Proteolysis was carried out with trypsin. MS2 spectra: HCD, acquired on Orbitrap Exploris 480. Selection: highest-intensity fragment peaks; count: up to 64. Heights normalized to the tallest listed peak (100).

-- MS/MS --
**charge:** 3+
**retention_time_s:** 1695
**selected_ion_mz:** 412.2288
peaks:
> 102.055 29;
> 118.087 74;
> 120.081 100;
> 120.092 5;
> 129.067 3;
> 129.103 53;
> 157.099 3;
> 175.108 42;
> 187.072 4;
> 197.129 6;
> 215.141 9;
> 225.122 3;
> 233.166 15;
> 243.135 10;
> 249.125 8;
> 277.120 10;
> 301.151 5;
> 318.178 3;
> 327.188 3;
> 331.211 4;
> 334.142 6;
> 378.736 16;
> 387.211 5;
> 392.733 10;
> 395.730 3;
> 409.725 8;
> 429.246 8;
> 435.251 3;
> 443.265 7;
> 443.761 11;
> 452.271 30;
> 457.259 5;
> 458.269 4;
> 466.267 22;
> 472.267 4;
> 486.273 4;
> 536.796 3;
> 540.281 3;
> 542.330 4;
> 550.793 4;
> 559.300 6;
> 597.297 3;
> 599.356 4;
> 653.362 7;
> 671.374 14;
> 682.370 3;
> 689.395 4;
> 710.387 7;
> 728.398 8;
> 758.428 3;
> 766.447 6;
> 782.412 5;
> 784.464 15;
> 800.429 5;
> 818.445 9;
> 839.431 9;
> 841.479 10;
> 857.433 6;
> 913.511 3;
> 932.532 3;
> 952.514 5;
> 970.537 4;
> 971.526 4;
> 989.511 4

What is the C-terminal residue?
Valine (V).

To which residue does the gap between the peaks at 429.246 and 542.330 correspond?
Taking the difference yields 113.084, in agreement with leucine or isoleucine (L/I), residue mass 113.084.

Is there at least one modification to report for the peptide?
No, none to report.

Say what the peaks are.
y1 118.087
y2 175.108
b3 301.151
b4 429.246
b5 542.330
b6 671.374
b7 784.464
b7++ 392.733
b8++ 466.267
b10++ 559.300
y2-H2O 157.099
b6-H2O 653.362
b6-H2O++ 327.188
b7-H2O 766.447
b8-H2O 913.511
b8-H2O++ 457.259
int. EG 187.072
int. IE-CO 215.141
int. IE-H2O 225.122
int. IE 243.135
int. FE-CO 249.125
int. FE 277.120
int. FEG 334.142
immonium E 102.055
immonium F 120.081

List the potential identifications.
  KGDKIELFEGV - almost certain, 99%